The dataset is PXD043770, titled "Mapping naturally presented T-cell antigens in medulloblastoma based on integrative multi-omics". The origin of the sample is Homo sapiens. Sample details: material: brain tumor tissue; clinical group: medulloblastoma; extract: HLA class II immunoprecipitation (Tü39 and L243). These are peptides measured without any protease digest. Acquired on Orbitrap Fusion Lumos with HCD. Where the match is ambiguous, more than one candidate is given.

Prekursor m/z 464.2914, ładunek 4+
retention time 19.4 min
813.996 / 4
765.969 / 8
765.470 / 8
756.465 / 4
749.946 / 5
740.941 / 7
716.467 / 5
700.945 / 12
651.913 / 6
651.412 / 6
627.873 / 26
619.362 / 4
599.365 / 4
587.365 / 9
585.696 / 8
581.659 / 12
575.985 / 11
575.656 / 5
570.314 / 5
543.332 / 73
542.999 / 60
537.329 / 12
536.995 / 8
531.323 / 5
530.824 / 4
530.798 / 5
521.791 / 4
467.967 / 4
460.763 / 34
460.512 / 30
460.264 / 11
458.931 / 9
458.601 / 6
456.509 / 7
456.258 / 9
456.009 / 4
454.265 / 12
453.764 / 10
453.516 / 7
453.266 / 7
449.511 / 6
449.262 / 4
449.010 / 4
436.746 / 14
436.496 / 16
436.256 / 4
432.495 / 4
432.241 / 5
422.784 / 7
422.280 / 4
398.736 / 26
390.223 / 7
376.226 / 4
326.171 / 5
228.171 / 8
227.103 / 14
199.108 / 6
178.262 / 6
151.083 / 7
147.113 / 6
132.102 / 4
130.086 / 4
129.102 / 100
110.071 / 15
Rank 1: VKPEVKISEKKKIAEK [99%]
Mods: none
Theoretical neutral mass: 1853.1350 Da
Precursor error: +0.8 ppm
Intensity explained: 47%
Protein's organism: Homo sapiens
Measured neutral mass: 1853.136 Da
What each peak is: y(1)-H2O+ at 129.102, y(1)-NH3+ at 130.086, y(1)+ at 147.113, b(2)+ at 228.171, internal-PEV at 326.171, y(7)++ at 422.784, b(4)-H2O+ at 436.256, b(4)+ at 454.265, y(9)++ at 530.824, y(14)+++ at 542.999, y(14)+++ 13C at 543.332, y(15)+++ at 585.696, y(10)++ at 587.365, y(11)++ at 651.412, y(11)++ 13C at 651.913, y(12)++ at 700.945, y(6)+ at 716.467, y(13)-H2O++ at 756.465, y(13)++ at 765.470, y(13)++ 13C at 765.969, y(14)++ at 813.996